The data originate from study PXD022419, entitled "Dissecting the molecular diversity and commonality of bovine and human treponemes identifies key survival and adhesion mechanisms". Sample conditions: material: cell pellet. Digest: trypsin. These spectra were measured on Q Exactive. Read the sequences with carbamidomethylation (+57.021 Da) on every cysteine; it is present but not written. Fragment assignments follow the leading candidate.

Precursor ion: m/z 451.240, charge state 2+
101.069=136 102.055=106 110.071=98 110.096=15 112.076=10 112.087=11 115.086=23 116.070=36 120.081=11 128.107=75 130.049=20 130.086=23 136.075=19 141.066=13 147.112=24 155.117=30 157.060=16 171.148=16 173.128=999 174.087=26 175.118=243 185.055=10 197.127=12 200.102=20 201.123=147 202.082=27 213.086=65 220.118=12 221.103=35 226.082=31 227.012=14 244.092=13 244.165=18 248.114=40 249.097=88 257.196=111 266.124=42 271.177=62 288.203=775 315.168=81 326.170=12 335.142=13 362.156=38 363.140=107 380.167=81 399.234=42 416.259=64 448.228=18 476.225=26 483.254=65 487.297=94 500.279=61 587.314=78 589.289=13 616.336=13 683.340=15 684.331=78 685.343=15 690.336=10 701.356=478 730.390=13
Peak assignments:
y1	175.118
y2	288.203
y4	500.279
y5	587.314
y6	701.356
b2	201.123
b3	315.168
y2-NH3	271.177
y4-NH3	483.254
y6-H2O	683.340
y6-NH3	684.331
a2	173.128
NS-CO internal	174.087
NS internal	202.082
PD internal	213.086
PDI internal	326.170
imm(R-NH3)	112.087
Candidate sequences:
1) TVNSPDIR (confidence 0.99)
Modified residues: none; Theoretical neutral mass: 900.4665 Da; Explained intensity: 66%; Cleavages seen: 5 of 7; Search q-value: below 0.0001; Measured neutral mass: 900.465 Da
Further peaks fit a co-eluting peptide: QHNIENEAQLR (3+, m/z 451.23): b2 266.124, b3 380.167, y3 416.259, y4 487.297, y5 616.336